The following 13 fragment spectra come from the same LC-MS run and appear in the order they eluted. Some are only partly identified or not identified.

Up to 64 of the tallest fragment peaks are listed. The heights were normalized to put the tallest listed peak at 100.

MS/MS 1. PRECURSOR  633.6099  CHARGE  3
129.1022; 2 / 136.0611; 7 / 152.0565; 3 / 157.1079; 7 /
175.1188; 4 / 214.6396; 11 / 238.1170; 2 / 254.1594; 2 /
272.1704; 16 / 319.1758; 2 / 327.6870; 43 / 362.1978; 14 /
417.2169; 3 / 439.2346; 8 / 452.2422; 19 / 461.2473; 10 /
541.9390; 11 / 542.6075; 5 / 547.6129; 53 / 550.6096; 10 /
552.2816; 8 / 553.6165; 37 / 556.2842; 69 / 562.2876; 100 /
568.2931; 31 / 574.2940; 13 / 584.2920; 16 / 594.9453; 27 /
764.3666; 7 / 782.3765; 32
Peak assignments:
  175.1188 y1+ +R
  272.1704 y2+ +P
  214.6396 y3++ +R
  327.6870 y5++ +PE
  254.1594 b2+ +RP
  157.1079 y1-H2O+
  319.1758 y5-NH3++
  362.1978 y6-H3PO4++
  461.2473 y8-H3PO4++
  782.3765 b8-H3PO4+
ID: RPAEATSS(ph)PTS(ph)PERPR, probability 75%; alternatively RPAEATS(ph)SPTS(ph)PERPR, probability 5%; alternatively RPAEAT(ph)SSPTS(ph)PERPR, probability 5%
These differ only in where the modification sits.

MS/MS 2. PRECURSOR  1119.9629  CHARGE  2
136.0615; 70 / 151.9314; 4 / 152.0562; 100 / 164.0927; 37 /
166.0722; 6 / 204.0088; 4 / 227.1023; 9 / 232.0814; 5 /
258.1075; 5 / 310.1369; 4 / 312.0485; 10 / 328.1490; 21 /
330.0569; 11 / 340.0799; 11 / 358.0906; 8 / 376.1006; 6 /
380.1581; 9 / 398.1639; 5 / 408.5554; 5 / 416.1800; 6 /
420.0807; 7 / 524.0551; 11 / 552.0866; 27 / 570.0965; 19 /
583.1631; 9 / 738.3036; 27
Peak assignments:
  738.3036 y6+
  258.1075 b3+ +EGA
  416.1800 b5+ +AS
  398.1639 b5-H2O+
ID: EGAASPAPET(ph)PQPTSPETS(ph)PK, probability 15%; alternatively EGAASPAPETPQPTS(ph)PETS(ph)PK, probability 15%; alternatively EGAAS(ph)PAPETPQPTSPETS(ph)PK, probability 15%
These differ only in where the modification sits.

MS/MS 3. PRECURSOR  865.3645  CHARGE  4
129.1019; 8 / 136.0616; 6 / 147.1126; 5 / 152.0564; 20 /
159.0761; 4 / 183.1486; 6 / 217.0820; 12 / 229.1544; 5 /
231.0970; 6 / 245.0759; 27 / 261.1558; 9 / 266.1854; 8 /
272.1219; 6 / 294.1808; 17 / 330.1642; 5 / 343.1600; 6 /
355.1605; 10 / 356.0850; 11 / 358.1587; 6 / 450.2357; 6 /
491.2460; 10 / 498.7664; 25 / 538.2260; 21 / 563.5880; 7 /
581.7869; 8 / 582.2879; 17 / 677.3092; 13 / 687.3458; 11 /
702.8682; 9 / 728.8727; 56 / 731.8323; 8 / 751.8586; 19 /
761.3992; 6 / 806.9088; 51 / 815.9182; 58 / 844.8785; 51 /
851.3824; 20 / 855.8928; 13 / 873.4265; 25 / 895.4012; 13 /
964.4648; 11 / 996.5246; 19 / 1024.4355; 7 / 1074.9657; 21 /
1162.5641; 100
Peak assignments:
  147.1126 y1+ +K
  261.1558 y2+ +N
  491.2460 y4+ +TE
  677.3092 y6+ +AD
  873.4265 y8+ +PV
  731.8323 y13++
  844.8785 y15++ +PE
  563.5880 y15+++
  895.4012 y16++ +T
  1024.4355 y18++ +EE
  1074.9657 y19++ +T
  245.0759 b2+ +DE
  358.1587 b3+ +L
  129.1019 y1-H2O+
  217.0820 a2+
  330.1642 a3+
ID: DELTDLDQS(ph)NVTEETPEGEEHHPVADTENK, probability 55%; alternatively DELT(ph)DLDQSNVTEETPEGEEHHPVADTENK, probability 35%
These differ only in where the modification sits.

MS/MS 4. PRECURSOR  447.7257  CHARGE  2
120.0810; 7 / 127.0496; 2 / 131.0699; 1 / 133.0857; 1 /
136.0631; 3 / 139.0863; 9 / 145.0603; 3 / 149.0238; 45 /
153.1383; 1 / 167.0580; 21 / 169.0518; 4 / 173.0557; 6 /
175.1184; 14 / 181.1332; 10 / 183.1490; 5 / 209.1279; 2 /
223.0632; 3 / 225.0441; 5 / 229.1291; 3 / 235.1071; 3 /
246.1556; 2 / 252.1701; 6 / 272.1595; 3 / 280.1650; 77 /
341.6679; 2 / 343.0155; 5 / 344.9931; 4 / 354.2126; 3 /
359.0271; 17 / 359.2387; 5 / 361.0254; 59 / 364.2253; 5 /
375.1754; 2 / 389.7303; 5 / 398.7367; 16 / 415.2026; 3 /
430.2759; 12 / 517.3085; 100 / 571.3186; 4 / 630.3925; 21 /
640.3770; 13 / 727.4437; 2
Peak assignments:
  175.1184 y1+ +R
  246.1556 y2+ +A
  359.2387 y3+ +L
  430.2759 y4+ +A
  517.3085 y5+ +S
  630.3925 y6+ +L
  727.4437 y7+ +P
  364.2253 y7++
  229.1291 y2-NH3+
  280.1650 b3-H3PO4+
  398.7367 prec-H3PO4++
  272.1595 int. LSA
ID: S(ph)PLSALAR, probability 99%

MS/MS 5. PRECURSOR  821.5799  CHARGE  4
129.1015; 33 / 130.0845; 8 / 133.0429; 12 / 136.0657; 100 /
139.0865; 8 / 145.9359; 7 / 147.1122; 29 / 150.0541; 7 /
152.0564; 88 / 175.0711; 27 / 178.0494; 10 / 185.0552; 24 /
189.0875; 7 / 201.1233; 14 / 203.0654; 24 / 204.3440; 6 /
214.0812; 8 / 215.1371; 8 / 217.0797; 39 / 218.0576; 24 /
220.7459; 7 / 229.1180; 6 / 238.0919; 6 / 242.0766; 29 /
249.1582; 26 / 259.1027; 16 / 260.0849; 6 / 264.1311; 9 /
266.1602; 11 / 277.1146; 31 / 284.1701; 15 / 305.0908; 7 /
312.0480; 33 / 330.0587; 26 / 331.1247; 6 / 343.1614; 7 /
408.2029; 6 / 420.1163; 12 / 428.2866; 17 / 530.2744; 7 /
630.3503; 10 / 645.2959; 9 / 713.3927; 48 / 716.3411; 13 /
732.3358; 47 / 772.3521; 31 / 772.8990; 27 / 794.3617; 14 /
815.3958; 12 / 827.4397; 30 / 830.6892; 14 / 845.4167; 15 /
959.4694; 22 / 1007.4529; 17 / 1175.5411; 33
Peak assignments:
  147.1122 y1+ +K
  284.1701 y2+ +H
  530.2744 y4+ +M(ox)V
  645.2959 y5+ +D
  732.3358 y6+ +S
  845.4167 y7+ +L
  959.4694 y8+ +N
  1175.5411 y10+ +SE
  203.0654 b2+ +DS
  260.0849 b3+ +G
  420.1163 b4+ +C(cam)
  129.1015 y1-H2O+
  130.0845 y1-NH3+
  266.1602 y2-H2O+
  185.0552 b2-H2O+
  242.0766 b3-H2O+
  175.0711 a2+
  259.1027 int. SGN
  305.0908 int. SGC(cam)
  331.1247 int. SEN
  133.0429 immonium C(cam)
ID: DSGC(cam)YIS(ph)SGNSDNGKEDLESENLSDM(ox)VHK, probability 35%; alternatively DSGC(cam)YISS(ph)GNSDNGKEDLESENLSDM(ox)VHK, probability 25%; alternatively DSGC(cam)YISSGNS(ph)DNGKEDLESENLSDM(ox)VHK, probability 20%
These differ only in where the modification sits.

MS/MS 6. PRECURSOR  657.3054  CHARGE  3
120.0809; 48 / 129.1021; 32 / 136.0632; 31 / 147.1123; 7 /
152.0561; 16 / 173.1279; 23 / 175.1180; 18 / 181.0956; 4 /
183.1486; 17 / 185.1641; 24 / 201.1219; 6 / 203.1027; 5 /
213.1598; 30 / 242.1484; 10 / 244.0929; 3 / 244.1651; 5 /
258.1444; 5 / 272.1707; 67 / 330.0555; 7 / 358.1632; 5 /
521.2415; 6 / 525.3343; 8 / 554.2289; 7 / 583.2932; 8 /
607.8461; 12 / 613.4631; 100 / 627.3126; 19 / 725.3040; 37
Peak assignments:
  175.1180 y1+ +R
  272.1707 y2+ +P
  554.2289 y4+ +TT(ph)
  725.3040 y6+ +GN
  213.1598 b2+ +VL
  525.3343 b5+ +LQA
  627.3126 y6-H3PO4+
  185.1641 a2+
  242.1484 int. LQ
  244.0929 int. QD
  120.0809 immonium F
ID: VLLQASQDENFGNTT(ph)PR, probability 75%; alternatively VLLQASQDENFGNT(ph)TPR, probability 10%
These differ only in where the modification sits.

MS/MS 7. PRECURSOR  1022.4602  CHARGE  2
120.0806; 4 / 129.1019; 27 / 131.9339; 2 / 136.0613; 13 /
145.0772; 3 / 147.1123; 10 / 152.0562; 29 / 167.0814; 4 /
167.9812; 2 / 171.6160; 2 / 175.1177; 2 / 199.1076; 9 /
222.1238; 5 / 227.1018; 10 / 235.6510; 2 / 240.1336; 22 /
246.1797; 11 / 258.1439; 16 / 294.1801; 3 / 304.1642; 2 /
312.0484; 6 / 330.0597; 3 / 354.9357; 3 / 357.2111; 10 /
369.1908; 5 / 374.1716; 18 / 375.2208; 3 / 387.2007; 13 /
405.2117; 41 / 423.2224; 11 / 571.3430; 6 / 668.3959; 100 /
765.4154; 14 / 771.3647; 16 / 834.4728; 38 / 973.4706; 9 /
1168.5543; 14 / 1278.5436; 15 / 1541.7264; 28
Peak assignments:
  147.1123 y1+ +K
  246.1797 y2+ +V
  375.2208 y3+ +E
  571.3430 y5+ +PV
  668.3959 y6+ +P
  258.1439 b2+ +EK
  405.2117 b3+ +F
  129.1019 y1-H2O+
  357.2111 y3-H2O+
  834.4728 y8-H3PO4+
  1168.5543 y11-H3PO4+
  1541.7264 y14-H3PO4+
  771.3647 y14-H3PO4++
  240.1336 b2-H2O+
  387.2007 b3-H2O+
  1278.5436 b11-H3PO4+
  973.4706 prec-H3PO4++
  199.1076 int. PE-CO
  227.1018 int. PE
  294.1801 int. PPV
  374.1716 int. FPE
  423.2224 int. PPVE
  120.0806 immonium F
ID: EKFPEFC(cam)SSPS(ph)PPVEVK, probability 95%

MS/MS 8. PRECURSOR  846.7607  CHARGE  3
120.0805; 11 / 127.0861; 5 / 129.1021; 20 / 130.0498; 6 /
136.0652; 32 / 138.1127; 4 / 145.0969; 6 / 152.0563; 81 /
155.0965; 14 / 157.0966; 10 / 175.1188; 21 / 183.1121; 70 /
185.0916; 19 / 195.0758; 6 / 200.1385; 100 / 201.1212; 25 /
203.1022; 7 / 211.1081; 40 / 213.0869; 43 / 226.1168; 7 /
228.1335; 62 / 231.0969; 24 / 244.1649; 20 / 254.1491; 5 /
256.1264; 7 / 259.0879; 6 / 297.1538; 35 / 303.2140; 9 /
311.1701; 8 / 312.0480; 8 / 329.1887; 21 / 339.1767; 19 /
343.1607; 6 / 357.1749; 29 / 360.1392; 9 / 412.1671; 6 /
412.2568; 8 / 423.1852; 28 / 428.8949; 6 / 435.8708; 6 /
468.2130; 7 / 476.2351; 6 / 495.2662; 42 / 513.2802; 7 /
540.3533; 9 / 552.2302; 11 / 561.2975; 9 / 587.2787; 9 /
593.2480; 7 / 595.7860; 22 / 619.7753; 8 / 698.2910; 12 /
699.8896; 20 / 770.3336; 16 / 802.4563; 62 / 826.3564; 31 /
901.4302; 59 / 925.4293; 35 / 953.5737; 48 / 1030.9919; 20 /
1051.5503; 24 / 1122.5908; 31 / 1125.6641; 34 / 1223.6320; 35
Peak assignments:
  244.1649 y2+ +PK
  1051.5503 y9+
  1122.5908 y10+ +A
  1223.6320 y11+ +T
  228.1335 b2+ +QV
  357.1749 b3+ +E
  129.1021 y1-H2O+
  157.0966 y3-H3PO4++
  412.2568 y4-H3PO4+
  540.3533 y5-H3PO4+
  953.5737 y9-H3PO4+
  1125.6641 y11-H3PO4+
  699.8896 y14-H3PO4++
  211.1081 b2-NH3+
  698.2910 b6-H2O+
  826.3564 b8-H2O+
  925.4293 b9-H2O+
  200.1385 a2+
  183.1121 int. VT-H2O
  185.0916 int. TT-H2O
  201.1212 int. VT
  203.1022 int. TT
  213.0869 int. ET-H2O
  231.0969 int. ET
  360.1392 int. ETE
ID: QVETEEAGVVTTATASVNLKVS(ph)PK, probability 90%

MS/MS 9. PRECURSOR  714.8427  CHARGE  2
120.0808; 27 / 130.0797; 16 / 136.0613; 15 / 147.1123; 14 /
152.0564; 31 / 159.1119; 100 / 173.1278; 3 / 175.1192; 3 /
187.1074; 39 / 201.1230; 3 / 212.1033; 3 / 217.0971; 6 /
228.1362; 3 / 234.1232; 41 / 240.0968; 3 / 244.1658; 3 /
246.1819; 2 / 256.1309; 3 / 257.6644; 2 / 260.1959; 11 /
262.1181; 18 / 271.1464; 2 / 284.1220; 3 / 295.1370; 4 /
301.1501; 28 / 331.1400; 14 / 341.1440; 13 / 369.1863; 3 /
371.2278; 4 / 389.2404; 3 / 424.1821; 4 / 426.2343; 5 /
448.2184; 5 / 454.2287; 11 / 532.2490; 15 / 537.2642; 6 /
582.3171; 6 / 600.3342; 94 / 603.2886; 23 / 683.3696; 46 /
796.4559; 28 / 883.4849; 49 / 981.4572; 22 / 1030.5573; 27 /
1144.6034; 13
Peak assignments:
  147.1123 y1+ +K
  260.1959 y2+ +I
  389.2404 y3+ +E
  600.3342 y5+ +PN
  981.4572 y8+ +SLT(ph)
  187.1074 b2+ +SV
  301.1501 b3+ +N
  448.2184 b4+ +F
  371.2278 y3-H2O+
  683.3696 y6-H3PO4+
  796.4559 y7-H3PO4+
  883.4849 y8-H3PO4+
  1030.5573 y9-H3PO4+
  1144.6034 y10-H3PO4+
  284.1220 b3-NH3+
  159.1119 a2+
  173.1278 int. SL-CO
  201.1230 int. SL
  212.1033 int. PN
  234.1232 int. NF-CO
  262.1181 int. NF
  341.1440 int. PNE
  454.2287 int. PNEI
  120.0808 immonium F
ID: SVNFSLT(ph)PNEIK, probability 99%

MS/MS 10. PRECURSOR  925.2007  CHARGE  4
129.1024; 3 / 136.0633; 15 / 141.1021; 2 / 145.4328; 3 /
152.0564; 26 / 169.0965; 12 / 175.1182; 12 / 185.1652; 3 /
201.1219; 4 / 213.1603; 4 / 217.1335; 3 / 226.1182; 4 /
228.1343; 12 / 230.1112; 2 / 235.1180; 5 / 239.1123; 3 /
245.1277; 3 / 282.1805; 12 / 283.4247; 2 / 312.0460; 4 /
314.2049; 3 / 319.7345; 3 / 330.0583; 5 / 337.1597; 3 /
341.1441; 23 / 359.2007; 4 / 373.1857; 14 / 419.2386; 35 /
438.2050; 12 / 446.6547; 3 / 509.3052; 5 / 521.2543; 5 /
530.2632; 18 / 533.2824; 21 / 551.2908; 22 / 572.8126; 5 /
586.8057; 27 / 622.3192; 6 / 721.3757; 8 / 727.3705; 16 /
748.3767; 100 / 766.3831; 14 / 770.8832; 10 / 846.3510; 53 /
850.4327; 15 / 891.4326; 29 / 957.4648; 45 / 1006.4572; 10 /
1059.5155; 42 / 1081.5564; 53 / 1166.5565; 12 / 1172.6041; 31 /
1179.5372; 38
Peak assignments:
  175.1182 y1+ +R
  419.2386 y3+ +PF
  846.3510 y6+ +PYS(ph)
  1179.5372 y9+ +PHV
  1006.4572 y18++
  337.1597 b3+ +AQH
  438.2050 b4+ +T
  551.2908 b5+ +L
  891.4326 b8+ +PQD
  1059.5155 b10+ +PA
  530.2632 b10++
  1172.6041 b11+ +I
  586.8057 b11++
  748.3767 y6-H3PO4+
  1081.5564 y9-H3PO4+
  727.3705 y12-H3PO4++
  770.8832 y13-H3PO4++
  957.4648 y18-H3PO4++
  533.2824 b5-H2O+
  521.2543 b10-H2O++
  141.1021 int. PA-CO
  169.0965 int. PA
  185.1652 int. IV-CO
  201.1219 int. SL
  213.1603 int. IV
  217.1335 int. PF-CO
  226.1182 int. PQ
  228.1343 int. VQ
  230.1112 int. ASA
  235.1180 int. PH
  239.1123 int. HT
  245.1277 int. PF
  282.1805 int. PAI
  341.1441 int. PQD
  373.1857 int. PFQ
  509.3052 int. PAIVQ
  622.3192 int. PQDPAI
ID: AQHTLPQDPAIVQSSLGSASASPFQPHVPYS(ph)PFR, probability 90%

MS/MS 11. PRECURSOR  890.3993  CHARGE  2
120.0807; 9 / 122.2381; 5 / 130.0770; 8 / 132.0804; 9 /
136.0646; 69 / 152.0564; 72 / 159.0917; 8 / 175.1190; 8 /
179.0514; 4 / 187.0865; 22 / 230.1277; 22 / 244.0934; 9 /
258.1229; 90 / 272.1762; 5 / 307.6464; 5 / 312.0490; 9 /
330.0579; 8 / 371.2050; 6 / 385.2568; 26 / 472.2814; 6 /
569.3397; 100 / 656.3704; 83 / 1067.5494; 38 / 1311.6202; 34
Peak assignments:
  175.1190 y1+ +R
  385.2568 y3+ +PL
  472.2814 y4+ +S
  569.3397 y5+ +P
  656.3704 y6+ +S
  258.1229 b2+ +AW
  371.2050 b3+ +L
  1067.5494 y10-H3PO4+
  1311.6202 y12-H3PO4+
  230.1277 a2+
  159.0917 immonium W
ID: AWLDEDS(ph)NLSPSPLR, probability 95%

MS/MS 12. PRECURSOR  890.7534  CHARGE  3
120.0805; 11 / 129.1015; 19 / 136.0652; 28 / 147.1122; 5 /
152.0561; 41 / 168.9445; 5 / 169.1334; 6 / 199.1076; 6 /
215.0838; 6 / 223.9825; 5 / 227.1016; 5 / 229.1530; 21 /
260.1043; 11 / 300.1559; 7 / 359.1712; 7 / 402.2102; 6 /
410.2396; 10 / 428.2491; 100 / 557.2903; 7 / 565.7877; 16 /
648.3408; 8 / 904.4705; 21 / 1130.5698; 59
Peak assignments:
  147.1122 y1+ +K
  428.2491 y4+ +PPS
  557.2903 y5+ +E
  904.4705 y8+ +SFI
  1130.5698 y10+ +PE
  565.7877 y10++
  260.1043 b3+ +GAM
  359.1712 b4+ +V
  129.1015 y1-H2O+
  410.2396 y4-H2O+
  199.1076 int. TP
  227.1016 int. PE
  120.0805 immonium F
ID: GAMVASFS(ph)PAAGQLATPESFIEPPSK, probability 55%; alternatively GAMVASFSPAAGQLAT(ph)PESFIEPPSK, probability 20%; alternatively GAMVAS(ph)FSPAAGQLATPESFIEPPSK, probability 15%
These differ only in where the modification sits.

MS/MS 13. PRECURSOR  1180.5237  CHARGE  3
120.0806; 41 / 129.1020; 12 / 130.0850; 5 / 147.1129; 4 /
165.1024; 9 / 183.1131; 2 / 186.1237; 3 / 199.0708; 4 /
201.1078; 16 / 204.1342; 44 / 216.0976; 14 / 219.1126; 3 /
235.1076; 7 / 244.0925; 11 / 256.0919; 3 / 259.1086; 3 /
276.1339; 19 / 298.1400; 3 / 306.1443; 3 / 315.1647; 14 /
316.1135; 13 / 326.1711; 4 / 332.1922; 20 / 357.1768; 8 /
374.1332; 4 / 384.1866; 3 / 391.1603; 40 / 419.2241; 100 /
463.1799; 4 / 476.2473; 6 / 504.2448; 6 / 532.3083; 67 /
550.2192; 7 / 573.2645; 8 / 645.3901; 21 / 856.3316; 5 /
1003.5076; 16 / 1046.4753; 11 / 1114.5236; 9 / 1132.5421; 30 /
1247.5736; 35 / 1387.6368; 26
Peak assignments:
  147.1129 y1+ +K
  204.1342 y2+ +G
  332.1922 y3+ +Q
  419.2241 y4+ +S
  532.3083 y5+ +L
  645.3901 y6+ +I
  1003.5076 y9+ +DDQ
  1132.5421 y10+ +E
  1247.5736 y11+ +D
  276.1339 b2+ +FQ
  391.1603 b3+ +D
  504.2448 b4+ +L
  129.1020 y1-H2O+
  130.0850 y1-NH3+
  186.1237 y2-H2O+
  315.1647 y3-NH3+
  201.1078 y4-H2O++
  1387.6368 y13-H3PO4+
  259.1086 b2-NH3+
  374.1332 b3-NH3+
  573.2645 b5-H2O+
  1046.4753 b10-H2O+
  476.2473 a4+
  216.0976 int. SQ
  219.1126 int. FA
  235.1076 int. SF
  244.0925 int. QD
  306.1443 int. SFA
  316.1135 int. AED
  357.1768 int. QDL
  463.1799 int. FAED
  120.0806 immonium F
ID: FQDLSEGSSISQLSFAEDIS(ph)ADEDDQILSQGK, probability 75%

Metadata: The biological source of the sample is Homo sapiens. Conditions of this sample: material: cancer cell line. Protein digestion was performed with trypsin. Instrument | Q Exactive Plus.